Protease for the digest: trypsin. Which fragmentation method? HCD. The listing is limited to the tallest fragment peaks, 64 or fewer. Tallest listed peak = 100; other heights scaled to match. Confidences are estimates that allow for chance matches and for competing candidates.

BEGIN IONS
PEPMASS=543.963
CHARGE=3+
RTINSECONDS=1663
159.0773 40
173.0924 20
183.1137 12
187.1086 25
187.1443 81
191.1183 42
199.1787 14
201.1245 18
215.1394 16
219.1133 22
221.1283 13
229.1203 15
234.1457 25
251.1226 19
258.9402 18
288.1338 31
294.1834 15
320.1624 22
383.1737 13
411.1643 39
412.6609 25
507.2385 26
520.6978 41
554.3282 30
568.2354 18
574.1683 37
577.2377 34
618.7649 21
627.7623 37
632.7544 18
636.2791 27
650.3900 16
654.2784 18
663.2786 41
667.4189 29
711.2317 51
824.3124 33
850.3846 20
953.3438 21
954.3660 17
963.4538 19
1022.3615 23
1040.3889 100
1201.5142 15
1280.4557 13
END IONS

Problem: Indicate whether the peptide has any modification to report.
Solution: No, there is none to report.

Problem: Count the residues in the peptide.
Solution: Peptide length = 15 residues.

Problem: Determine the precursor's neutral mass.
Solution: M = (m/z − 1.00728) × 3 = 1628.867 Da.

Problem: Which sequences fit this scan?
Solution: NKPTLILDVEGTDSK (99%)

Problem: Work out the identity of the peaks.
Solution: b4++ = 221.1283; y2 = 234.1457; y5 = 507.2385; b5 = 554.3282; y6 = 636.2791; b6-NH3 = 650.3900; b6 = 667.4189; y8 = 850.3846; y9 = 963.4538

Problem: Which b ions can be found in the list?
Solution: b4, b5 and b6.

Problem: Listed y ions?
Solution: y2, y5, y6, y8 and y9.

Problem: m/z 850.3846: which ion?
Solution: The ion observed at m/z 850.3846 is y8. It represents the last 8 residues (DVEGTDSK), charge 1+.

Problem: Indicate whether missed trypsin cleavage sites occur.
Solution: Count: 0.